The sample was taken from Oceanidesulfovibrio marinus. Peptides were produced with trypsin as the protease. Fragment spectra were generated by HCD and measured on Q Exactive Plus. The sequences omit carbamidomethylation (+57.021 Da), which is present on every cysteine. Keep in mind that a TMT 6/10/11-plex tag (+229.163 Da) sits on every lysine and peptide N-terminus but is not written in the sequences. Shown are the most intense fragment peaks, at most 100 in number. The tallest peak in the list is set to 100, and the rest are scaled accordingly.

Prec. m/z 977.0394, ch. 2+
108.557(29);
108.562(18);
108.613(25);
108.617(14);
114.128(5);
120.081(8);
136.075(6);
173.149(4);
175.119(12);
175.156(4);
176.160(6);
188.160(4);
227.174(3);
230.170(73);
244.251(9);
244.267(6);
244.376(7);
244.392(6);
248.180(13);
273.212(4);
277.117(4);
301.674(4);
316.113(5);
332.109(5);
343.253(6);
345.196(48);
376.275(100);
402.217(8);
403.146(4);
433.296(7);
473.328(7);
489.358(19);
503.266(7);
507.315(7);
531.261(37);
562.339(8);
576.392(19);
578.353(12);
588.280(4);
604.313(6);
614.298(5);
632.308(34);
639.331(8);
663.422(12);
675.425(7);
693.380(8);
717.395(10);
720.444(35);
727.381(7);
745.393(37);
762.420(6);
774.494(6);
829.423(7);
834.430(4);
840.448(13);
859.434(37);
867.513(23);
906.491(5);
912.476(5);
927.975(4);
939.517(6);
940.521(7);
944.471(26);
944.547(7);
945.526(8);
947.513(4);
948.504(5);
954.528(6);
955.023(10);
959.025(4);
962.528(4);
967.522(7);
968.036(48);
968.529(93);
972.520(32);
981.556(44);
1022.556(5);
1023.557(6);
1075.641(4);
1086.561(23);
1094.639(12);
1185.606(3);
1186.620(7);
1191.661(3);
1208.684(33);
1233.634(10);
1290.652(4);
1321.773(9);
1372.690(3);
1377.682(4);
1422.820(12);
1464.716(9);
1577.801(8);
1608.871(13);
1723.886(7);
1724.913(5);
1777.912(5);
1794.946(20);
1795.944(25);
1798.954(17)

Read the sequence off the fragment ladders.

Precursor neutral mass is 1952.064 Da (m/z 977.0394, charge state 2+).

Series: y; read from: C-terminus; start: water plus a proton (19.018):
y1 376.275: +357.257 = K(+229.16)
y2 489.358: +113.083 = L/I
y3 576.392: +87.034 = S
y4 663.422: +87.030 = S
y5 720.444: +57.022 = G
y6 867.513: +147.069 = F
y7 981.556: +114.043 = N
y8 1094.639: +113.083 = L/I
y9 1208.684: +114.045 = N
y10 1321.773: +113.089 = L/I
y11 1422.820: +101.047 = T
y13 1608.871: +186.051 = a gap that may be A + D, or E + G (this step gives no order)
Between the last y ion and the whole peptide (MH+): 344.20 = D with the terminal +229.16

Stepping through the b ions from the N-terminus, beginning from a proton (1.007):
b1 345.196: +344.189 = D with the terminal +229.16
b2 402.217: +57.021 = G
b3 531.261: +129.044 = E
b4 632.308: +101.047 = T
b5 745.393: +113.085 = L/I
b6 859.434: +114.041 = N
b7 972.520: +113.086 = L/I
b8 1086.561: +114.041 = N
b9 1233.634: +147.073 = F
b10 1290.652: +57.018 = G
b11 1377.682: +87.030 = S
b12 1464.716: +87.034 = S
b13 1577.801: +113.085 = L/I
From the last b ion up to MH+ less water: 357.26 = K(+229.16)

Spectrum assigned to DGETININFGSSLK (calc. 1952.062 Da). Telling L from I takes more than these masses.

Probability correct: 0.99
Annotation: 376.275 = y1; 489.358 = y2; 576.392 = y3; 663.422 = y4; 720.444 = y5; 867.513 = y6; 981.556 = y7; 1094.639 = y8; 1208.684 = y9; 1321.773 = y10; 1422.820 = y11; 1608.871 = y13; 345.196 = b1; 402.217 = b2; 531.261 = b3; 632.308 = b4; 745.393 = b5; 859.434 = b6; 972.520 = b7; 1086.561 = b8; 1233.634 = b9; 1290.652 = b10; 1377.682 = b11; 1464.716 = b12; 1577.801 = b13; 1191.661 = y9-NH3; 614.298 = b4-H2O; 727.381 = b5-H2O; 503.266 = a3; 604.313 = a4; 717.395 = a5; 968.036 = p-H2O^2; 968.529 = p-NH3^2; 120.081 = imm(F); 230.170 = whole tag